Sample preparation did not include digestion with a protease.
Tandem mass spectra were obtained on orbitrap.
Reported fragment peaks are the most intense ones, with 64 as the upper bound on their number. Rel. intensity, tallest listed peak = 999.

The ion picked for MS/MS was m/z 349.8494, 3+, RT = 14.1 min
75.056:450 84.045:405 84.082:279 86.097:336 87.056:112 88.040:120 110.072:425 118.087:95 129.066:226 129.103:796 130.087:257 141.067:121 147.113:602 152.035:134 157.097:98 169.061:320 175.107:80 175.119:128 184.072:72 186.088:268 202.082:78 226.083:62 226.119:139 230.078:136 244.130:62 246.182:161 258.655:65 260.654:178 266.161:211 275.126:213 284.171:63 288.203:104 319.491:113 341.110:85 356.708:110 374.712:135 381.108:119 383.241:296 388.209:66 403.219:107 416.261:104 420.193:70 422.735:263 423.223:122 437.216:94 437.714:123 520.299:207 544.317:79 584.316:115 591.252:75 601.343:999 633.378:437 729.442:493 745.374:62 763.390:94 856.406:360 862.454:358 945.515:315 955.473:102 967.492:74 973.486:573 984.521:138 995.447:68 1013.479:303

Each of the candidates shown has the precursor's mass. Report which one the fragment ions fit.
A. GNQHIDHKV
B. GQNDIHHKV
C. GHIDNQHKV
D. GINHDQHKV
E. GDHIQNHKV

B
Ion types: b and y; matched: 4 for A, 9 for B, 3 for C, 4 for D and 3 for E.

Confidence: 99%
Peak identities:
973.486,y8-NH3
633.378,y5
110.072,immonium H
84.045,immonium Q-NH3
862.454,y7
86.097,immonium L/I
169.061,b2-NH3
383.241,y3
84.082,immonium K-NH3
186.088,b2
520.299,y4
260.654,y4++
246.182,y2
374.712,y6++
423.223,y7-NH3++
88.040,immonium D
87.056,immonium N
403.219,int(HHK)
118.087,y1
388.209,int(IHH)